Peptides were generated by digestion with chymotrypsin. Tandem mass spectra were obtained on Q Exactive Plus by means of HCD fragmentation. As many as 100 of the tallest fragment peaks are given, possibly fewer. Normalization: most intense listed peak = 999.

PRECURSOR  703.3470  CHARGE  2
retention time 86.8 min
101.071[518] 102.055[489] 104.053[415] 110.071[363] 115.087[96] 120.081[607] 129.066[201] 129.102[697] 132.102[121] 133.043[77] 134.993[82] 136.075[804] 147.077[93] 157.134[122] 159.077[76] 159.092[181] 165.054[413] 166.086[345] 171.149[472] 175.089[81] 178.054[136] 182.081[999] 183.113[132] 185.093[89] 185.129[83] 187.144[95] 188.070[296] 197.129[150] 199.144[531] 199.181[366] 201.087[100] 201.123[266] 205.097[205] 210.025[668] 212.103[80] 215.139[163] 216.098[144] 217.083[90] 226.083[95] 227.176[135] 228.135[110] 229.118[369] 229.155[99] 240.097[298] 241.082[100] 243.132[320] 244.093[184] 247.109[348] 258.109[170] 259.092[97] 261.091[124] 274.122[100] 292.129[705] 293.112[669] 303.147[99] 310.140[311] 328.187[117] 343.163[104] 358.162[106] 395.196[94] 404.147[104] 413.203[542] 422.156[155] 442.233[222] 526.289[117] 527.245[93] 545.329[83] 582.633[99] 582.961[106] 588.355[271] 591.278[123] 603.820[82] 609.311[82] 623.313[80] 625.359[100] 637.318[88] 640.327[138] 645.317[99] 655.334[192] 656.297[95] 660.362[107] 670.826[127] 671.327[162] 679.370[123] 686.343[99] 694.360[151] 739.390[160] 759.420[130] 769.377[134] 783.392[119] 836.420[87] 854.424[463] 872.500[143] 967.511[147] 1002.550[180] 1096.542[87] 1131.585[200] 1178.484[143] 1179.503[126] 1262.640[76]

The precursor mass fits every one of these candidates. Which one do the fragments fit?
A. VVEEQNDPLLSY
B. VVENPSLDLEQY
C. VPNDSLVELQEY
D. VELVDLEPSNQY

VVENPSLDLEQY, candidate B.

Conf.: 0.99
Fragment assignments:
m/z 101.071: imm Q
m/z 102.055: imm E
m/z 136.075: imm Y
m/z 171.149: a2
m/z 182.081: y1
m/z 199.144: b2
m/z 292.129: y2-H2O
m/z 293.112: y2-NH3
m/z 310.140: y2
m/z 328.187: b3
m/z 343.163: VEN internal
m/z 358.162: DLE internal
m/z 413.203: PSLD internal
m/z 422.156: y3-NH3
m/z 442.233: b4
m/z 526.289: PSLDL internal
m/z 655.334: PSLDLE internal
m/z 739.390: b7
m/z 836.420: b8-H2O
m/z 854.424: b8
m/z 967.511: b9
m/z 1096.542: b10